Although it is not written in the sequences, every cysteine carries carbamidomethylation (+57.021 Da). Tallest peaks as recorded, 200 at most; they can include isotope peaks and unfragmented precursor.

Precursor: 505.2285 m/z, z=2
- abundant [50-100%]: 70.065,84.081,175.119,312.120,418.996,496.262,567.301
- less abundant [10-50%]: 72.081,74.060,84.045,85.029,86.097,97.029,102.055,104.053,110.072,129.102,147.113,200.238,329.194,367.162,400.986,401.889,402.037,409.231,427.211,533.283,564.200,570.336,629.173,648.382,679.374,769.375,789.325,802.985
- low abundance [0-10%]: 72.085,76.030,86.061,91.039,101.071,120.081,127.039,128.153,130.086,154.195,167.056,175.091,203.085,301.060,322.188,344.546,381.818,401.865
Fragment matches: 175.119 -> y1, 409.231 -> y3, 496.262 -> y4, 567.301 -> y5, 769.375 -> y7, 312.120 -> b3, 84.045 -> a1, 70.065 -> immonium P, 101.071 -> immonium Q, 102.055 -> immonium E, 104.053 -> immonium M, 110.072 -> immonium H
Putative peptide: [Gln->pyro-Glu]-QEAMASPHR (confident, 99%)
Chemical formula: C41H64N14O14S; Precursor mass error: -2.2 ppm; Backbone bonds with an ion: 6 of 8; Residues whose order the peaks leave open: Q1-E2, P7-H8

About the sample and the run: The sample was sourced from Schistosoma mansoni. Conditions of this sample: material: esophageal fragment; time: adult, 45 days after mouse infection. The digesting enzyme was trypsin.